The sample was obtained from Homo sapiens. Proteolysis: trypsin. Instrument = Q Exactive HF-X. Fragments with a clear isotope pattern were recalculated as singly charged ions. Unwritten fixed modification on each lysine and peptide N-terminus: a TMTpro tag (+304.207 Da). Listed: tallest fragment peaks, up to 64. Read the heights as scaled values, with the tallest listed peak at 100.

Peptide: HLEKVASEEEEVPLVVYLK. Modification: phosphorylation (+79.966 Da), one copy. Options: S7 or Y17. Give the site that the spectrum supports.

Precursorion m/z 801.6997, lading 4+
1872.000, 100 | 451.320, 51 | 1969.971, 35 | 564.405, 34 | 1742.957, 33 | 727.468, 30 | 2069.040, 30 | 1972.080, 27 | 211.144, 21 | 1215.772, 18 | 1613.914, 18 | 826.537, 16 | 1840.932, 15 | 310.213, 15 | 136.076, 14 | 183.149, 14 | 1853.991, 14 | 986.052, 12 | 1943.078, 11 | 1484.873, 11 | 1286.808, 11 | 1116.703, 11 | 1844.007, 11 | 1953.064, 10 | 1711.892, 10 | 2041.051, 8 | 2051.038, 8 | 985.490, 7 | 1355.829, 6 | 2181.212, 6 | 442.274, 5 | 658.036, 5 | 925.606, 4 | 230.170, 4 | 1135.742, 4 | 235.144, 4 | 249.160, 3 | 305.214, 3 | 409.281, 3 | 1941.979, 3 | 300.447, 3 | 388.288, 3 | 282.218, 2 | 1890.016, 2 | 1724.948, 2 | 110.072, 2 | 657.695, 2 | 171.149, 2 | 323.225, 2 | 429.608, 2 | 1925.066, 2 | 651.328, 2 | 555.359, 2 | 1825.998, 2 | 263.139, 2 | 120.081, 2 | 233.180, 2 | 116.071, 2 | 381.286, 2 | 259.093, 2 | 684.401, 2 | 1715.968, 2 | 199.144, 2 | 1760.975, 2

Position of the modification: S7. Written out: HLEKVAS(ph)EEEEVPLVVYLK. It is S7, and not Y17, that fits y3 at 727.468, b11 at 1969.971 and b12 at 2069.040.

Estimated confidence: confident
Fragment ions:
m/z 110.072: imm H
m/z 136.076: imm Y
m/z 171.149: int(VV-CO)
m/z 183.149: int(PL-CO)
m/z 199.144: int(VV)
m/z 211.144: int(PL)
m/z 235.144: int(VY-CO)
m/z 259.093: int(EE)
m/z 263.139: int(VY)
m/z 305.214: whole tag
m/z 310.213: int(VPL)
m/z 409.281: int(VPLV)
m/z 429.608: b6^3
m/z 442.274: b1
m/z 451.320: y1
m/z 555.359: b2
m/z 564.405: y2
m/z 684.401: b3
m/z 727.468: y3
m/z 826.537: y4
m/z 925.606: y5
m/z 985.490: b11^2
m/z 1116.703: b4
m/z 1135.742: y7
m/z 1215.772: b5
m/z 1286.808: b6
m/z 1355.829: b7-H3PO4
m/z 1484.873: b8-H3PO4
m/z 1613.914: b9-H3PO4
m/z 1711.892: b9
m/z 1742.957: b10-H3PO4
m/z 1840.932: b10
m/z 1872.000: b11-H3PO4
m/z 1941.979: a11
m/z 1969.971: b11
m/z 2041.051: a12
m/z 2051.038: b12-H2O
m/z 2069.040: b12
m/z 2181.212: b14-H3PO4